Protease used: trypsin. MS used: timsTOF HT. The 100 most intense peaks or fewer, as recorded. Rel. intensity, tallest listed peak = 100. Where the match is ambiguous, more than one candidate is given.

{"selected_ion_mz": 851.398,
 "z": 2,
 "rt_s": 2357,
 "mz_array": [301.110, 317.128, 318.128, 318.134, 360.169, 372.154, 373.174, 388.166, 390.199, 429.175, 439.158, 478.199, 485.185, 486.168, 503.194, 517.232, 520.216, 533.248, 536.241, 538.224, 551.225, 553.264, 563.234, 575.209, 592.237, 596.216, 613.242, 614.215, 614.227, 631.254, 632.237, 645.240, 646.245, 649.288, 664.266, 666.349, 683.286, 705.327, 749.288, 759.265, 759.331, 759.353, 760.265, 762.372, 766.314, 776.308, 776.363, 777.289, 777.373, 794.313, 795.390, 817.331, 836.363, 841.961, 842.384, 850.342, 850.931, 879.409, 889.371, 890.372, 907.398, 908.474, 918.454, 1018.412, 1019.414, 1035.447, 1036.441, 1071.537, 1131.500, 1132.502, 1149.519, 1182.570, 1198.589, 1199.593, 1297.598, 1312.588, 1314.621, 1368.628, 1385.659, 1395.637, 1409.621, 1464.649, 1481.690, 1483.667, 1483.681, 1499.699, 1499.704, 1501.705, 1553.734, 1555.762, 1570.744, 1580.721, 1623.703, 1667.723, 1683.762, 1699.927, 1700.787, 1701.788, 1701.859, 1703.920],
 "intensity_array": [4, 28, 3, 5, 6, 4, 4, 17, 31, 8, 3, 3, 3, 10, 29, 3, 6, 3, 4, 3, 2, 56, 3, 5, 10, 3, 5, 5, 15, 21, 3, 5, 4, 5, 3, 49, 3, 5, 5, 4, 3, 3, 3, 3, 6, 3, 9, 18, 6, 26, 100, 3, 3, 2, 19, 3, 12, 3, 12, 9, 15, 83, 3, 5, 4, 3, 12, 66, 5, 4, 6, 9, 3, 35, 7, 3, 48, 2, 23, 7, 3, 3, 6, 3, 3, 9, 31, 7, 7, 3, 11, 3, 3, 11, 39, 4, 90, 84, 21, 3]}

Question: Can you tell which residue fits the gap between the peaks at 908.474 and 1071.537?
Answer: Here the gap is 163.063, a match for tyrosine (Y) with its residue mass of 163.063.

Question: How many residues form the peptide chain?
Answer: Its length is 14 residues.

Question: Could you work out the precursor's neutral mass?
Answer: Take the m/z, subtract 1.00728, multiply what remains by 2, and you get 1700.781 Da.

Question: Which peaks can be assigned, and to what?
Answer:
317.128	b3+
318.134	b3+ isotope
360.169	a4+
372.154	internal ANAD
373.174	y3-NH3+
388.166	b4+
390.199	y3+
429.175	internal NADQ
485.185	b5-H2O+
486.168	b5-NH3+
503.194	b5+
536.241	y4-NH3+
553.264	y4+
613.242	b6-H2O+
614.227	b6-NH3+
631.254	b6+
666.349	y5+
766.314	a7+
776.308	b7-H2O+
777.289	b7-NH3+
794.313	b7+
795.390	y6+
842.384	precursor-H2O++
879.409	a8+
907.398	b8+
908.474	y7+
1036.441	b9+
1071.537	y8+
1149.519	b10+
1182.570	y9-NH3+
1199.593	y9+
1297.598	y10-NH3+
1312.588	b11+
1314.621	y10+
1368.628	y11-NH3+
1385.659	y11+
1481.690	y12-H2O+
1499.699	y12+
1570.744	y13+
1701.788	precursor+

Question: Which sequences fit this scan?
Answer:
1) MANADQYIELYNEK (0.99)

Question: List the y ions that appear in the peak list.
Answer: y3, y4, y5, y6, y7, y8, y9, y10, y11, y12 and y13.